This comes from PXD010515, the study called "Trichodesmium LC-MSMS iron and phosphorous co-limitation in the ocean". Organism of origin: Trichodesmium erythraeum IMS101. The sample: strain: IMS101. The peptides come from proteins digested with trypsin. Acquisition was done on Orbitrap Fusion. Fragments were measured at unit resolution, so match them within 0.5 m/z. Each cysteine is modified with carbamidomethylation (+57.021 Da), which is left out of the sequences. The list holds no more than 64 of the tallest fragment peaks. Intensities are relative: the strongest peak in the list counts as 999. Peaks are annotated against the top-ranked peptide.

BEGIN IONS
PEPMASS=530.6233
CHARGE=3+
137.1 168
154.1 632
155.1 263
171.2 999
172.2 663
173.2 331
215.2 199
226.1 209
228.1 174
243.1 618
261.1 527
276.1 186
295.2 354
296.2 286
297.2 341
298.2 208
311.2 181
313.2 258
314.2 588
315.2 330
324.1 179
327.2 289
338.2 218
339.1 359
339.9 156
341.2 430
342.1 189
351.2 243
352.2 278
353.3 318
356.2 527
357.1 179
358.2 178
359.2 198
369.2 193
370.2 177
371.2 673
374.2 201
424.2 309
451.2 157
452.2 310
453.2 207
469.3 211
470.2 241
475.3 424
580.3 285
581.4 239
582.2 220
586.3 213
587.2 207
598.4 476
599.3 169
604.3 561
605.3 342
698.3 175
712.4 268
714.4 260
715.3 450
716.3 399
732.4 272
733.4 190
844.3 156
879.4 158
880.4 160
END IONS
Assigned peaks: y2 +NK (261.1); y3 +L (374.2); y4 +T (475.3); y5 +E (604.3); y6 +Q (732.4); y7 +F (879.4); b2 +QN (243.1); b4 +II (469.3); b5 +E (598.4); y5-H2O (586.3); b2-NH3 (226.1); b3-H2O (338.2); b3-NH3 (339.1); b4-H2O (451.2); b4-NH3 (452.2); b5-H2O (580.3); a2 (215.2); b5 iso1 (599.3)
Possible peptides: {"QNIIEIFQETLNK": "firm, 99%"}
PTMs: none | Monoisotopic mass: 1588.8461 Da | Precursor mass error: +1.3 ppm | Explained intensity: 28% | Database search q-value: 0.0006 | Protein: Gas vesicle synthesis GvpLGvpF (Tery_2339, Q112L5) | Location: 186-198 | Residues the ladder does not order: Q1-N2, N12-K13